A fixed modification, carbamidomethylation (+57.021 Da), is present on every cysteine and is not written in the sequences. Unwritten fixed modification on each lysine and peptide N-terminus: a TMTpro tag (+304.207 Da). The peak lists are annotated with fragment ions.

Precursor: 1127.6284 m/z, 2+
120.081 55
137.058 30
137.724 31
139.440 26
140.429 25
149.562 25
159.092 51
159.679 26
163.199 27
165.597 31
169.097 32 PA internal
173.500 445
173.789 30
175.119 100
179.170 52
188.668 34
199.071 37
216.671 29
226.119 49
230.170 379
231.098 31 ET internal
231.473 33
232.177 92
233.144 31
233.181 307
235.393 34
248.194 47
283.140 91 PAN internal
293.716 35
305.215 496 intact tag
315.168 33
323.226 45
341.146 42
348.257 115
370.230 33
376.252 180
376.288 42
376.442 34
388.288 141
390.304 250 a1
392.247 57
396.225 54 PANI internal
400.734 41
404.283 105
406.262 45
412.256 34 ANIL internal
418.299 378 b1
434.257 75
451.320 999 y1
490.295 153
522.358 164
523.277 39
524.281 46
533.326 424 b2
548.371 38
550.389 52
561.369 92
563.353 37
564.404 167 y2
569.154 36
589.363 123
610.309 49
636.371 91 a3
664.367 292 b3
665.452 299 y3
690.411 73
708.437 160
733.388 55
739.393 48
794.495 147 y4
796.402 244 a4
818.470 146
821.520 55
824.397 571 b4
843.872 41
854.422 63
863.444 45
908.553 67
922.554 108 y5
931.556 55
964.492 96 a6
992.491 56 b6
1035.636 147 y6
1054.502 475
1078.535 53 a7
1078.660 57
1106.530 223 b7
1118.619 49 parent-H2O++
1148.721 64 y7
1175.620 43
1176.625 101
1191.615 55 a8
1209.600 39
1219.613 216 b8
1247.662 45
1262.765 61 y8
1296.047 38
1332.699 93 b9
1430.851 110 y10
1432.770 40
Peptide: IDMCPANILQETLK (prob. 0.99)
Mods: only the fixed ones | Molecular formula: C86[13C]14H170N20[15N]4O29S2 | Calculated mass: 2253.2358 Da | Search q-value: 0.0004 | Protein match: GTP-binding protein 1 (Gtpbp1, D2XV59) | Protein positions: 310-323 | Species: Rattus norvegicus | Observed mass: 2253.242 Da

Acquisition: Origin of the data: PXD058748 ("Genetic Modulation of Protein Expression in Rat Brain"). Biological source: Rattus norvegicus. Sample conditions: material: whole brain. Digested with trypsin. Fragmentation was carried out by HCD, with Orbitrap Fusion as the instrument.